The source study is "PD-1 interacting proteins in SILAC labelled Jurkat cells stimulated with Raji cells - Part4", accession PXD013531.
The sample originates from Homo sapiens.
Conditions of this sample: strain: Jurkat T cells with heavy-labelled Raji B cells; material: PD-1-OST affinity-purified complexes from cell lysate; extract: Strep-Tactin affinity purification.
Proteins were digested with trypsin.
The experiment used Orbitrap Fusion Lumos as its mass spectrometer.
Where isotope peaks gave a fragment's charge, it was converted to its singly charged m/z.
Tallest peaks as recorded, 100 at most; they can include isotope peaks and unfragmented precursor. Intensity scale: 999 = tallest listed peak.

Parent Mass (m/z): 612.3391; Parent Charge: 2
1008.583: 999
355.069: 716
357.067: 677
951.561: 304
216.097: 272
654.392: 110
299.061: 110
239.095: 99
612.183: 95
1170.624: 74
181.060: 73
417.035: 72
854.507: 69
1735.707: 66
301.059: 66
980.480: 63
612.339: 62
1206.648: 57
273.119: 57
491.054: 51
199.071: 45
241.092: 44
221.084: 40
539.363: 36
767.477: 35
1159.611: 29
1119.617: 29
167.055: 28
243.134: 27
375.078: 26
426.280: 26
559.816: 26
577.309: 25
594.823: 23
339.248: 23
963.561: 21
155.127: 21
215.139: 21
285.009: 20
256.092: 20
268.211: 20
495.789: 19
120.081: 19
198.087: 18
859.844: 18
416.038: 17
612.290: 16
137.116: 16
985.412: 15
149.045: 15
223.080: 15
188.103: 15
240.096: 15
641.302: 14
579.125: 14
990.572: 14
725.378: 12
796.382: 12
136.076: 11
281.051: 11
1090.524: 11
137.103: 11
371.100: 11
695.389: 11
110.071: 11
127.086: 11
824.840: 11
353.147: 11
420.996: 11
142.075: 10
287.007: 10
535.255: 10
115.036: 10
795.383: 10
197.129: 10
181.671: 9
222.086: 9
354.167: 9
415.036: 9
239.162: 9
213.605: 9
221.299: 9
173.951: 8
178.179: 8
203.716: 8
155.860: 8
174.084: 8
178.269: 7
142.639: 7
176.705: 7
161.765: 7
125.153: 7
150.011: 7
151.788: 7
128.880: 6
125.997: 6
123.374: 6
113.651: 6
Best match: SQGPSLDLSALK(+8) (confidence 0.99)
Matched intensity: 42%
Protein: Formin-like protein 1 (FMNL1, O95466)
Neutral mass: 1222.664 Da
Peak identities: y1 at 155.127 | y2 at 268.211 | y3 at 339.248 | y4 at 426.280 | y5 at 539.363 | y6 at 654.392 | y7 at 767.477 | y8 at 854.507 | y9 at 951.561 | y10 at 1008.583 | b2 at 216.097 | b3 at 273.119 | y1-H2O at 137.116 | y10-H2O at 990.572 | y10-H2O^2 at 495.789 | y11-NH3 at 1119.617 | y11-H2O^2 at 559.816 | b2-H2O at 198.087 | b2-NH3 at 199.071 | b3-NH3 at 256.092 | b4-NH3 at 353.147 | a2 at 188.103 | precursor^2 at 612.339